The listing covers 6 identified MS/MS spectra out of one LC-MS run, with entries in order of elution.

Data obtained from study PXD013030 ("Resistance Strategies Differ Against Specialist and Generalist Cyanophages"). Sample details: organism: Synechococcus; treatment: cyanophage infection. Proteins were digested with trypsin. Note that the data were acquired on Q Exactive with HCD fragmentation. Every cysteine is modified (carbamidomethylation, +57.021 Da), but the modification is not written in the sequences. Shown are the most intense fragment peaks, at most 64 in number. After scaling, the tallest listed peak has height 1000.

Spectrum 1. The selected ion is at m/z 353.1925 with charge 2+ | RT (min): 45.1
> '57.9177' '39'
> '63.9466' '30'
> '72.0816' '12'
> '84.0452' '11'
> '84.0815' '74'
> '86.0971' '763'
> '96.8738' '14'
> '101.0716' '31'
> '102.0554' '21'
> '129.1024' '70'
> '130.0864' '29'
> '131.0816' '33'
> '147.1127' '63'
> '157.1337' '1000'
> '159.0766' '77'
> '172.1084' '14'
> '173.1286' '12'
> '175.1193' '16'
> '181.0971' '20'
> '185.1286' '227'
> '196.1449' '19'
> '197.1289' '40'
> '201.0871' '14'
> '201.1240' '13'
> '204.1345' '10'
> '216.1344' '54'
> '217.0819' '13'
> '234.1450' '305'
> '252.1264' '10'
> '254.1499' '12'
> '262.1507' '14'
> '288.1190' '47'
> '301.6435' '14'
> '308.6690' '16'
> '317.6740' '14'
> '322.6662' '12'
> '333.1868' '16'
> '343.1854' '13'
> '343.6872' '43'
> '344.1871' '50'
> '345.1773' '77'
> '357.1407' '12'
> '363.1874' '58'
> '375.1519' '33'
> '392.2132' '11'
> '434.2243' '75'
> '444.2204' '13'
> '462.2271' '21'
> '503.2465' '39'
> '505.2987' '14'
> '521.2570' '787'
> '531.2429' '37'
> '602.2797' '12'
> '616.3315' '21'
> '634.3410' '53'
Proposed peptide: ALSAESK (prob. 0.99)
Share of listed intensity explained: 90%
Assigned peaks:
> '57.9177' '39' n/a
> '63.9466' '30' n/a
> '72.0816' '12' n/a
> '84.0452' '11' immonium E-H2O
> '84.0815' '74' immonium K-NH3
> '86.0971' '763' immonium L/I
> '96.8738' '14' n/a
> '101.0716' '31' n/a
> '102.0554' '21' immonium E
> '129.1024' '70' y_1-H2O+
> '130.0864' '29' y_1-NH3+
> '131.0816' '33' SA-CO internal
> '147.1127' '63' y_1+
> '157.1337' '1000' a_2+
> '159.0766' '77' SA internal
> '172.1084' '14' n/a
> '173.1286' '12' LS-CO internal
> '175.1193' '16' n/a
> '181.0971' '20' n/a
> '185.1286' '227' b_2+
> '196.1449' '19' n/a
> '197.1289' '40' n/a
> '201.0871' '14' AE internal
> '201.1240' '13' LS internal
> '204.1345' '10' n/a
> '216.1344' '54' y_2-H2O+
> '217.0819' '13' ES internal
> '234.1450' '305' y_2+
> '252.1264' '10' y_5-H2O++
> '254.1499' '12' b_3-H2O+
> '262.1507' '14' n/a
> '288.1190' '47' SAE internal
> '301.6435' '14' n/a
> '308.6690' '16' y_6-H2O++
> '317.6740' '14' y_6++
> '322.6662' '12' n/a
> '333.1868' '16' n/a
> '343.1854' '13' n/a
> '343.6872' '43' n/a
> '344.1871' '50' precursor-H2O++
> '345.1773' '77' y_3-H2O+
> '357.1407' '12' n/a
> '363.1874' '58' y_3+
> '375.1519' '33' SAES internal
> '392.2132' '11' n/a
> '434.2243' '75' y_4+
> '444.2204' '13' n/a
> '462.2271' '21' n/a
> '503.2465' '39' y_5-H2O+
> '505.2987' '14' n/a
> '521.2570' '787' y_5+
> '531.2429' '37' n/a
> '602.2797' '12' n/a
> '616.3315' '21' y_6-H2O+
> '634.3410' '53' y_6+

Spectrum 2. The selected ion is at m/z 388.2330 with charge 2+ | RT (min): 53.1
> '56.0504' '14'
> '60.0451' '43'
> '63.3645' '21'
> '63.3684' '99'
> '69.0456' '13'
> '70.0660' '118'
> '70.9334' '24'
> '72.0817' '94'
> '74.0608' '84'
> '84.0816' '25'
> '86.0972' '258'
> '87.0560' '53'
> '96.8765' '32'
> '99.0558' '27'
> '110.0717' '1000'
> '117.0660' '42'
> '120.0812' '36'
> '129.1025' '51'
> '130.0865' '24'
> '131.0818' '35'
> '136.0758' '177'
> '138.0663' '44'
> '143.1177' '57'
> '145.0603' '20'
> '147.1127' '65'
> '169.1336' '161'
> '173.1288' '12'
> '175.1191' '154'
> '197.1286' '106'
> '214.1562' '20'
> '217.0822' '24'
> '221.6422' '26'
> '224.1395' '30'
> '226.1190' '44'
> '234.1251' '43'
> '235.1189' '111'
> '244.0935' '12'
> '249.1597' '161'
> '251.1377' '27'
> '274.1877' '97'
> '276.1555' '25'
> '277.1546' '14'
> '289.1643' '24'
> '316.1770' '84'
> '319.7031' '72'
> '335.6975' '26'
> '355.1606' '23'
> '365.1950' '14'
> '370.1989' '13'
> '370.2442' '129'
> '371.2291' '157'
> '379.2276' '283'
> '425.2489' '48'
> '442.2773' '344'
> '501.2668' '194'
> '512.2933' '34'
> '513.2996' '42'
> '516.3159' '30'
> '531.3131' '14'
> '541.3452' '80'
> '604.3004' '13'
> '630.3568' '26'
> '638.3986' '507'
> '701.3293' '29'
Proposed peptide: HPVPGIR (prob. 0.90)
Share of listed intensity explained: 60%
Assigned peaks:
> '56.0504' '14' n/a
> '60.0451' '43' n/a
> '63.3645' '21' n/a
> '63.3684' '99' n/a
> '69.0456' '13' n/a
> '70.0660' '118' immonium P
> '70.9334' '24' n/a
> '72.0817' '94' immonium V
> '74.0608' '84' n/a
> '84.0816' '25' n/a
> '86.0972' '258' immonium L/I
> '87.0560' '53' n/a
> '96.8765' '32' n/a
> '99.0558' '27' n/a
> '110.0717' '1000' immonium H
> '117.0660' '42' n/a
> '120.0812' '36' n/a
> '129.1025' '51' n/a
> '130.0865' '24' n/a
> '131.0818' '35' n/a
> '136.0758' '177' n/a
> '138.0663' '44' n/a
> '143.1177' '57' n/a
> '145.0603' '20' n/a
> '147.1127' '65' n/a
> '169.1336' '161' PV-CO internal
> '173.1288' '12' n/a
> '175.1191' '154' y_1+
> '197.1286' '106' PV internal
> '214.1562' '20' n/a
> '217.0822' '24' n/a
> '221.6422' '26' y_4++
> '224.1395' '30' n/a
> '226.1190' '44' n/a
> '234.1251' '43' n/a
> '235.1189' '111' b_2+
> '244.0935' '12' n/a
> '249.1597' '161' n/a
> '251.1377' '27' n/a
> '274.1877' '97' n/a
> '276.1555' '25' n/a
> '277.1546' '14' n/a
> '289.1643' '24' n/a
> '316.1770' '84' b_3-H2O+
> '319.7031' '72' y_6++
> '335.6975' '26' n/a
> '355.1606' '23' n/a
> '365.1950' '14' n/a
> '370.1989' '13' n/a
> '370.2442' '129' n/a
> '371.2291' '157' n/a
> '379.2276' '283' precursor-H2O++
> '425.2489' '48' y_4-NH3+
> '442.2773' '344' y_4+
> '501.2668' '194' n/a
> '512.2933' '34' n/a
> '513.2996' '42' n/a
> '516.3159' '30' n/a
> '531.3131' '14' n/a
> '541.3452' '80' y_5+
> '604.3004' '13' n/a
> '630.3568' '26' n/a
> '638.3986' '507' y_6+
> '701.3293' '29' n/a

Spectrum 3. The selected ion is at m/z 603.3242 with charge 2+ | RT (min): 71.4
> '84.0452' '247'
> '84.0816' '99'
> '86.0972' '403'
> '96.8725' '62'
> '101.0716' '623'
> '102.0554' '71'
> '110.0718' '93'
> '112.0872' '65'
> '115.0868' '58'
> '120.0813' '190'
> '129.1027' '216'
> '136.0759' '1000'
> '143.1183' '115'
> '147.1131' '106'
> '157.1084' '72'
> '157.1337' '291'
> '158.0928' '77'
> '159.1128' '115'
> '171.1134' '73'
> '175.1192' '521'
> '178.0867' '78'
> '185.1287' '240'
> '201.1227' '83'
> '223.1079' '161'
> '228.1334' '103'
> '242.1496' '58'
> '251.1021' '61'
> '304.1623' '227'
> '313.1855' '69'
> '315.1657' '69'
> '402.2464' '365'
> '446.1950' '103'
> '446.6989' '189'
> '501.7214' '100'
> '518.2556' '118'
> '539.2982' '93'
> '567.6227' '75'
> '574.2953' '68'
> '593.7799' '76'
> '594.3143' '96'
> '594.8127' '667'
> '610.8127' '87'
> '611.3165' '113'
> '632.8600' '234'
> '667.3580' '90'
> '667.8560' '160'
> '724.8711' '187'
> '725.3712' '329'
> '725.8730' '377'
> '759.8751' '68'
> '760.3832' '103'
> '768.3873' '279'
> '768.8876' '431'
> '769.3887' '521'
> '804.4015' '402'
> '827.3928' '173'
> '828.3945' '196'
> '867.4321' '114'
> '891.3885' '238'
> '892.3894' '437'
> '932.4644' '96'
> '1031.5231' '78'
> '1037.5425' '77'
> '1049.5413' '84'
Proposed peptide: RAYQLGDQVR (prob. 0.98)
Share of listed intensity explained: 39%
Assigned peaks:
> '84.0452' '247' immonium Q-NH3
> '84.0816' '99' n/a
> '86.0972' '403' immonium L/I
> '96.8725' '62' n/a
> '101.0716' '623' immonium Q
> '102.0554' '71' n/a
> '110.0718' '93' n/a
> '112.0872' '65' immonium R-NH3
> '115.0868' '58' n/a
> '120.0813' '190' n/a
> '129.1027' '216' n/a
> '136.0759' '1000' immonium Y
> '143.1183' '115' n/a
> '147.1131' '106' n/a
> '157.1084' '72' y_1-H2O+
> '157.1337' '291' n/a
> '158.0928' '77' y_1-NH3+
> '159.1128' '115' n/a
> '171.1134' '73' n/a
> '175.1192' '521' y_1+
> '178.0867' '78' n/a
> '185.1287' '240' n/a
> '201.1227' '83' n/a
> '223.1079' '161' n/a
> '228.1334' '103' n/a
> '242.1496' '58' n/a
> '251.1021' '61' n/a
> '304.1623' '227' n/a
> '313.1855' '69' n/a
> '315.1657' '69' n/a
> '402.2464' '365' y_3+
> '446.1950' '103' n/a
> '446.6989' '189' n/a
> '501.7214' '100' n/a
> '518.2556' '118' n/a
> '539.2982' '93' n/a
> '567.6227' '75' n/a
> '574.2953' '68' y_5+
> '593.7799' '76' n/a
> '594.3143' '96' precursor-H2O++
> '594.8127' '667' precursor-NH3++
> '610.8127' '87' n/a
> '611.3165' '113' n/a
> '632.8600' '234' n/a
> '667.3580' '90' n/a
> '667.8560' '160' n/a
> '724.8711' '187' n/a
> '725.3712' '329' n/a
> '725.8730' '377' n/a
> '759.8751' '68' n/a
> '760.3832' '103' n/a
> '768.3873' '279' n/a
> '768.8876' '431' n/a
> '769.3887' '521' n/a
> '804.4015' '402' b_7+
> '827.3928' '173' n/a
> '828.3945' '196' n/a
> '867.4321' '114' n/a
> '891.3885' '238' n/a
> '892.3894' '437' n/a
> '932.4644' '96' b_8+
> '1031.5231' '78' b_9+
> '1037.5425' '77' n/a
> '1049.5413' '84' y_9+

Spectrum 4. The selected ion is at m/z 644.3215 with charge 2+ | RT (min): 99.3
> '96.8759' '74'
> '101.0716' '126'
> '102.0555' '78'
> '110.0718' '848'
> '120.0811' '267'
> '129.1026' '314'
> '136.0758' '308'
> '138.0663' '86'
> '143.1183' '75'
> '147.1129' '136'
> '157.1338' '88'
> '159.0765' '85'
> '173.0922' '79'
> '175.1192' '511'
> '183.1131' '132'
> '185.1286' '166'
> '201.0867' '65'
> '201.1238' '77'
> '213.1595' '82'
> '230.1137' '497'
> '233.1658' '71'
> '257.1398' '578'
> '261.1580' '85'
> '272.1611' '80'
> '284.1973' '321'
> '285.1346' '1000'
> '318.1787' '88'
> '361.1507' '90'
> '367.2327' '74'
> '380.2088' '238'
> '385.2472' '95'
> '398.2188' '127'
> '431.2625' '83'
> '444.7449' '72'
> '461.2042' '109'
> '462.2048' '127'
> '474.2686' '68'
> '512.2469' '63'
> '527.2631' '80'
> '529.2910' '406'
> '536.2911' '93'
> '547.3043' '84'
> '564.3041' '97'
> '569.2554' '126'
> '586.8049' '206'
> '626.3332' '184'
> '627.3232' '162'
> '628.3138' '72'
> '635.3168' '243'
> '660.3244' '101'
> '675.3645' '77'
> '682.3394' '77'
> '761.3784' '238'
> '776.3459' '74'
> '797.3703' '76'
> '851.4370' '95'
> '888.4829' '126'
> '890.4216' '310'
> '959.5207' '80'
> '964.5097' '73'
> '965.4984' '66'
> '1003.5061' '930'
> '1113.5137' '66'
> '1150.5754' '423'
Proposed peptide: HFLETGEIADR (prob. 0.99)
Share of listed intensity explained: 55%
Assigned peaks:
> '96.8759' '74' n/a
> '101.0716' '126' n/a
> '102.0555' '78' immonium E
> '110.0718' '848' immonium H
> '120.0811' '267' immonium F
> '129.1026' '314' n/a
> '136.0758' '308' n/a
> '138.0663' '86' n/a
> '143.1183' '75' n/a
> '147.1129' '136' n/a
> '157.1338' '88' IA-CO internal
> '159.0765' '85' TG internal
> '173.0922' '79' n/a
> '175.1192' '511' y_1+
> '183.1131' '132' n/a
> '185.1286' '166' IA internal
> '201.0867' '65' n/a
> '201.1238' '77' n/a
> '213.1595' '82' n/a
> '230.1137' '497' n/a
> '233.1658' '71' FL-CO internal
> '257.1398' '578' a_2+
> '261.1580' '85' FL internal
> '272.1611' '80' n/a
> '284.1973' '321' n/a
> '285.1346' '1000' b_2+
> '318.1787' '88' n/a
> '361.1507' '90' n/a
> '367.2327' '74' n/a
> '380.2088' '238' b_3-H2O+
> '385.2472' '95' n/a
> '398.2188' '127' b_3+
> '431.2625' '83' n/a
> '444.7449' '72' n/a
> '461.2042' '109' n/a
> '462.2048' '127' n/a
> '474.2686' '68' y_4+
> '512.2469' '63' n/a
> '527.2631' '80' b_4+
> '529.2910' '406' n/a
> '536.2911' '93' n/a
> '547.3043' '84' n/a
> '564.3041' '97' n/a
> '569.2554' '126' n/a
> '586.8049' '206' n/a
> '626.3332' '184' n/a
> '627.3232' '162' n/a
> '628.3138' '72' b_5+
> '635.3168' '243' precursor-H2O++
> '660.3244' '101' n/a
> '675.3645' '77' n/a
> '682.3394' '77' n/a
> '761.3784' '238' y_7+
> '776.3459' '74' n/a
> '797.3703' '76' n/a
> '851.4370' '95' n/a
> '888.4829' '126' n/a
> '890.4216' '310' y_8+
> '959.5207' '80' n/a
> '964.5097' '73' n/a
> '965.4984' '66' n/a
> '1003.5061' '930' y_9+
> '1113.5137' '66' b_10+
> '1150.5754' '423' y_10+

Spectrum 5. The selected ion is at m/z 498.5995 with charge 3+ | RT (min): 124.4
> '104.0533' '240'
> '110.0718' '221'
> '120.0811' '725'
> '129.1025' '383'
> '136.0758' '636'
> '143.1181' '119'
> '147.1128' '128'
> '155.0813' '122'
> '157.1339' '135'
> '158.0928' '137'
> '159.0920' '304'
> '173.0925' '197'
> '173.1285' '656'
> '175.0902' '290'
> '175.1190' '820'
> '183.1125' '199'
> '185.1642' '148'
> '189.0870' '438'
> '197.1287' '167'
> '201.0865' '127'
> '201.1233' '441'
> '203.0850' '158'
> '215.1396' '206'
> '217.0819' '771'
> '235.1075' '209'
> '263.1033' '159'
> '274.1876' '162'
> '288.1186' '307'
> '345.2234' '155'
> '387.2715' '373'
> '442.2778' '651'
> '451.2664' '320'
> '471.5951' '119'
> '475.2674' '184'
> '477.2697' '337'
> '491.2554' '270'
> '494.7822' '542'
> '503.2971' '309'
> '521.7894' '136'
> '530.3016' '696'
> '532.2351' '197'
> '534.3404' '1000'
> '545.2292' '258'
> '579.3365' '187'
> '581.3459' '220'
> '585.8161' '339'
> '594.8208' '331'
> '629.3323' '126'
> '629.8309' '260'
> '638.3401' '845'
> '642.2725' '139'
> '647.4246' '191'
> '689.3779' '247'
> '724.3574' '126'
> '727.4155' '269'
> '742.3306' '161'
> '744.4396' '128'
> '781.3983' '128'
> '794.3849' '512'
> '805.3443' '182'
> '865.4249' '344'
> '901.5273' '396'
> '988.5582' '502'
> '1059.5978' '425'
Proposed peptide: M[+15.9949]GQVLEQLHPLGR (prob. 0.90)
Share of listed intensity explained: 16%
Assigned peaks:
> '104.0533' '240' immonium M
> '110.0718' '221' immonium H
> '120.0811' '725' n/a
> '129.1025' '383' n/a
> '136.0758' '636' n/a
> '143.1181' '119' n/a
> '147.1128' '128' n/a
> '155.0813' '122' n/a
> '157.1339' '135' n/a
> '158.0928' '137' y_1-NH3+
> '159.0920' '304' n/a
> '173.0925' '197' n/a
> '173.1285' '656' n/a
> '175.0902' '290' n/a
> '175.1190' '820' y_1+
> '183.1125' '199' n/a
> '185.1642' '148' n/a
> '189.0870' '438' n/a
> '197.1287' '167' n/a
> '201.0865' '127' n/a
> '201.1233' '441' n/a
> '203.0850' '158' n/a
> '215.1396' '206' n/a
> '217.0819' '771' n/a
> '235.1075' '209' n/a
> '263.1033' '159' n/a
> '274.1876' '162' n/a
> '288.1186' '307' n/a
> '345.2234' '155' y_3+
> '387.2715' '373' n/a
> '442.2778' '651' y_4+
> '451.2664' '320' n/a
> '471.5951' '119' n/a
> '475.2674' '184' y_8++
> '477.2697' '337' precursor-CH4SO+++
> '491.2554' '270' n/a
> '494.7822' '542' n/a
> '503.2971' '309' n/a
> '521.7894' '136' n/a
> '530.3016' '696' n/a
> '532.2351' '197' n/a
> '534.3404' '1000' n/a
> '545.2292' '258' n/a
> '579.3365' '187' y_5+
> '581.3459' '220' y_10++
> '585.8161' '339' n/a
> '594.8208' '331' n/a
> '629.3323' '126' n/a
> '629.8309' '260' n/a
> '638.3401' '845' n/a
> '642.2725' '139' n/a
> '647.4246' '191' n/a
> '689.3779' '247' n/a
> '724.3574' '126' n/a
> '727.4155' '269' n/a
> '742.3306' '161' n/a
> '744.4396' '128' n/a
> '781.3983' '128' n/a
> '794.3849' '512' n/a
> '805.3443' '182' n/a
> '865.4249' '344' n/a
> '901.5273' '396' n/a
> '988.5582' '502' n/a
> '1059.5978' '425' n/a

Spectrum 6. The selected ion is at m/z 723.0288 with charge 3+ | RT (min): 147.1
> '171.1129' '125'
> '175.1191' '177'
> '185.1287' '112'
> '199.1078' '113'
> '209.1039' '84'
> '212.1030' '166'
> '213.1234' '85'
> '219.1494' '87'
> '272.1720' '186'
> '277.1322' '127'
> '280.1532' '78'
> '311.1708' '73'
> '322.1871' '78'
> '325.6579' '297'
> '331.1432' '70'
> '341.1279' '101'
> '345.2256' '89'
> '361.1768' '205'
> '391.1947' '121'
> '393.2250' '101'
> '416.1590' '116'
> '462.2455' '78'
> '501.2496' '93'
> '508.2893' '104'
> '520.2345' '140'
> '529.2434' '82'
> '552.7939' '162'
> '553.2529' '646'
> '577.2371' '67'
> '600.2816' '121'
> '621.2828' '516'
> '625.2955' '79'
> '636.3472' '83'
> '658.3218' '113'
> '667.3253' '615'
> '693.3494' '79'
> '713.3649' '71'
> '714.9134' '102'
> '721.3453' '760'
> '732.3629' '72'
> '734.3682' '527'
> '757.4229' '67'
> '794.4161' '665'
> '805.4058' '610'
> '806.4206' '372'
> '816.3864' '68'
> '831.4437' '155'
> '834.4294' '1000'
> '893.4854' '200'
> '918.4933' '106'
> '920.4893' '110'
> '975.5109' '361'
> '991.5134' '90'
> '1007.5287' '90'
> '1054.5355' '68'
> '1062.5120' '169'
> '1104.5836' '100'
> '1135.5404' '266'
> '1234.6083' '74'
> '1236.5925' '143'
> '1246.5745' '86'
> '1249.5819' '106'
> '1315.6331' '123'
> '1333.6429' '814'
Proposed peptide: HAIACPALPTCGLAITESER (prob. 0.99)
Share of listed intensity explained: 69%
Assigned peaks:
> '171.1129' '125' GL internal
> '175.1191' '177' y_1+
> '185.1287' '112' AI internal
> '199.1078' '113' PT internal
> '209.1039' '84' b_2+
> '212.1030' '166' n/a
> '213.1234' '85' n/a
> '219.1494' '87' n/a
> '272.1720' '186' n/a
> '277.1322' '127' b_5++
> '280.1532' '78' n/a
> '311.1708' '73' n/a
> '322.1871' '78' b_3+
> '325.6579' '297' b_6++
> '331.1432' '70' CGL internal
> '341.1279' '101' n/a
> '345.2256' '89' n/a
> '361.1768' '205' b_7++
> '391.1947' '121' y_3+
> '393.2250' '101' b_4+
> '416.1590' '116' PTCG internal
> '462.2455' '78' n/a
> '501.2496' '93' n/a
> '508.2893' '104' n/a
> '520.2345' '140' y_4+
> '529.2434' '82' PTCGL internal
> '552.7939' '162' n/a
> '553.2529' '646' b_5+
> '577.2371' '67' n/a
> '600.2816' '121' PTCGLA internal
> '621.2828' '516' y_5+
> '625.2955' '79' b_12++
> '636.3472' '83' n/a
> '658.3218' '113' y_12-H2O++
> '667.3253' '615' y_12++
> '693.3494' '79' a_7+
> '713.3649' '71' n/a
> '714.9134' '102' n/a
> '721.3453' '760' b_7+
> '732.3629' '72' n/a
> '734.3682' '527' y_6+
> '757.4229' '67' n/a
> '794.4161' '665' n/a
> '805.4058' '610' y_7+
> '806.4206' '372' n/a
> '816.3864' '68' n/a
> '831.4437' '155' n/a
> '834.4294' '1000' b_8+
> '893.4854' '200' n/a
> '918.4933' '106' y_8+
> '920.4893' '110' n/a
> '975.5109' '361' y_9+
> '991.5134' '90' n/a
> '1007.5287' '90' n/a
> '1054.5355' '68' n/a
> '1062.5120' '169' n/a
> '1104.5836' '100' n/a
> '1135.5404' '266' y_10+
> '1234.6083' '74' n/a
> '1236.5925' '143' y_11+
> '1246.5745' '86' n/a
> '1249.5819' '106' b_12+
> '1315.6331' '123' y_12-H2O+
> '1333.6429' '814' y_12+